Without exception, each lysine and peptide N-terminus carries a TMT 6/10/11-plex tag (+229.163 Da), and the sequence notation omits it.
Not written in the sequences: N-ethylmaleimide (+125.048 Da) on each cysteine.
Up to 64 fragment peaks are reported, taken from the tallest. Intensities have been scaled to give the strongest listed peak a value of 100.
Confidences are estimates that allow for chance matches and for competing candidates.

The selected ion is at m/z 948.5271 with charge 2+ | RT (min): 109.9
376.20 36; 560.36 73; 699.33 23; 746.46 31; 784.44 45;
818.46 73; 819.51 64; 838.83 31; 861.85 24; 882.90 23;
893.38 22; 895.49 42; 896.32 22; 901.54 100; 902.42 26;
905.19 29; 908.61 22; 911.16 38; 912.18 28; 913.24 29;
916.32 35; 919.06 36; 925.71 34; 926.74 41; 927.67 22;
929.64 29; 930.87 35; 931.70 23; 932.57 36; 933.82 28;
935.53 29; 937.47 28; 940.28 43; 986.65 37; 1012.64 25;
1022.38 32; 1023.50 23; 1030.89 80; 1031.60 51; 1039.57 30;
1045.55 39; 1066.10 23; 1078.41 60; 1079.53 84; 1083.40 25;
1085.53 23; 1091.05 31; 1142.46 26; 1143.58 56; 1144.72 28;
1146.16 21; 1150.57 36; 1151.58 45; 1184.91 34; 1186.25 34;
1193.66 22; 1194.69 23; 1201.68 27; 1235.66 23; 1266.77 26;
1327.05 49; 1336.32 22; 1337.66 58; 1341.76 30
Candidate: INVFDFGQWPSK
Assignment confidence: very high
Modified residues: only the fixed ones; Formula: C85[13C]8H136N18[15N]2O22; Calculated monoisotopic mass: 1895.0347 Da; Mass error: +2.6 ppm; Intensity explained: 18%; Backbone bonds with an ion: 6 of 11; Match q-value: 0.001; Protein's organism: Mus musculus; Observed mass: 1895.040 Da
Identified fragments: 376.20 -> y1; 560.36 -> y3; 746.46 -> y4; 1078.41 -> y7; 1193.66 -> y8; 818.46 -> b5; 1022.38 -> b7; 1150.57 -> b8; 937.47 -> a6; 1023.50 -> b7 13C

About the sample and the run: The sample was sourced from Mus musculus. Digestion: trypsin. Setup: LTQ Orbitrap Velos, CID. Fragment m/z values are accurate only to about 0.5.